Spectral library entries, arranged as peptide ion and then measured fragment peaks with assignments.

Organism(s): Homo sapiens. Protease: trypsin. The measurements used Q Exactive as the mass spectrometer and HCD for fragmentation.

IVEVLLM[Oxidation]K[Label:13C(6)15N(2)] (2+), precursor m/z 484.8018
110.072 154
120.081 150
127.087 63
129.103 35
136.076 85
137.104 58
137.117 105 y1-H2O
155.082 161
155.127 68 y1
173.129 82
175.120 44
181.140 43
183.113 37
185.166 999 a2
199.181 67 int LL-CO
201.124 157 int VE-CO
213.160 350 b2
227.176 41 int LL
229.118 194 int VE
238.165 93 y2-CH4SO
302.163 268 y2
342.204 201 b3
351.249 79 y3-CH4SO
415.249 201 y3
455.291 47 int EVLL
464.333 68 y4-CH4SO
528.331 134 y4
563.402 86 y5-CH4SO
569.820 37
627.399 117 y5
674.429 78
692.445 318 y6-CH4SO
699.438 37
700.446 47
738.428 63 y6-H2O
743.382 44
756.443 285 y6
791.516 115 y7-CH4SO
855.516 107 y7
856.493 59
Certainty: almost certain, 99%

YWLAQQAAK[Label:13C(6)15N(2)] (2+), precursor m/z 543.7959
101.072 147 immonium Q
110.072 236
120.081 195
129.103 156
130.087 119
132.081 123
136.076 793 immonium Y
137.117 129 y1-H2O
147.113 118
155.128 184 y1
159.092 316 immonium W
169.133 84
181.139 138
185.165 105
187.088 156
191.082 999
197.128 166
226.164 91 y2
234.145 108
257.125 84 int QQ
272.176 104
297.203 133 y3
310.213 103
322.156 752 a2
328.162 112 int AQQ
347.230 150
350.149 327 b2
382.174 84
425.261 145 y4
498.298 93
535.301 89
536.292 101 y5-NH3
553.315 96 y5
624.357 529 y6
624.839 124
625.352 112
642.873 86
737.439 918 y7
738.433 241
923.515 81 y8
Certainty: almost certain, 99%

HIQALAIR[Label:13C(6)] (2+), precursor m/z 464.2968
110.072 999 immonium H
120.081 320
127.087 86
129.103 73
136.076 100
138.067 88
143.119 87
155.082 135
155.127 72
157.134 103 int AL-CO
174.151 73
178.134 156
181.140 291 y1
185.129 79 int AL
199.181 322
223.064 96
223.156 865 a2
227.176 113
233.165 357
251.151 313 b2
256.646 77
313.187 66 int IQA
333.683 388
359.029 78
361.028 344
415.232 82
431.090 168
437.256 109
512.286 186
549.385 159 y5
569.307 164
600.320 159
659.431 65
660.421 101 y6-NH3
666.360 291
677.441 870 y6
701.369 494
790.527 329 y7
814.453 92
815.459 207
Certainty: almost certain, 99%

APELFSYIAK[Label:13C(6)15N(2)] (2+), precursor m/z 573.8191
101.072 277
102.056 214 immonium E
110.072 801
120.081 999 immonium F
129.066 176
129.102 235
131.118 169
136.076 762 immonium Y
137.104 273
137.117 287 y1-H2O
141.103 531 a2
147.113 192
155.128 456 y1
157.134 276
159.092 424
169.097 294 b2
173.129 320
175.119 212
181.140 221
199.108 323 int PE-CO
201.124 289
215.140 165
226.165 334 y2
227.103 438 int PE
249.160 192
272.124 155
298.141 281 b3
340.186 162 int PEL
538.299 289 y9²⁺
544.709 303
589.347 164 y5
689.368 192
690.372 202
736.418 417 y6
761.418 387
849.493 362 y7
951.340 184
978.547 482 y8
979.536 152
1088.397 230
Certainty: almost certain, 99%